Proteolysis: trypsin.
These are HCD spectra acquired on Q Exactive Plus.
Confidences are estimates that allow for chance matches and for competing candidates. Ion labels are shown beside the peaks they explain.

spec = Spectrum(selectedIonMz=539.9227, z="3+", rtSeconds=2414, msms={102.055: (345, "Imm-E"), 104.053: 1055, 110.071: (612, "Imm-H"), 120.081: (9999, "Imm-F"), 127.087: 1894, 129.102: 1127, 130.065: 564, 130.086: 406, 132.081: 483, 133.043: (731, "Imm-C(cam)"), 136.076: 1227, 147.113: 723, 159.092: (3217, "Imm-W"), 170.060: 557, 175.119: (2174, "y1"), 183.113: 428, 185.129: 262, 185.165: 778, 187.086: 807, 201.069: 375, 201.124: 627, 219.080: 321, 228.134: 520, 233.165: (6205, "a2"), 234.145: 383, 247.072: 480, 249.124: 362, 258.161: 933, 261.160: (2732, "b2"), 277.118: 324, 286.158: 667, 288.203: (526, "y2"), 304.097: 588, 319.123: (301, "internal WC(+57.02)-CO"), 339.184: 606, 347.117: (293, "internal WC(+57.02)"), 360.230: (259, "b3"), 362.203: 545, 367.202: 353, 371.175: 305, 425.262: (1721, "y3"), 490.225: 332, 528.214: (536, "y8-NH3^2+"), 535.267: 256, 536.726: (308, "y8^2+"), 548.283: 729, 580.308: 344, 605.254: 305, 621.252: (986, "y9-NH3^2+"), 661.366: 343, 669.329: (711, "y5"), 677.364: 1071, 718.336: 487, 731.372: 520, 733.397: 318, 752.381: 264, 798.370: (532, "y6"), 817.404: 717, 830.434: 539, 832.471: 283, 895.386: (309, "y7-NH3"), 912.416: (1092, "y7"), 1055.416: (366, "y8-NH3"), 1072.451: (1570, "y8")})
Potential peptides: {"FLVWC(+57.02)NEEDHLR": 0.80, "FLVWC(+57.02)NEEDHIR": 0.15}
Mass alone cannot separate the I and L versions.
Precursor neutral mass: 1616.746 Da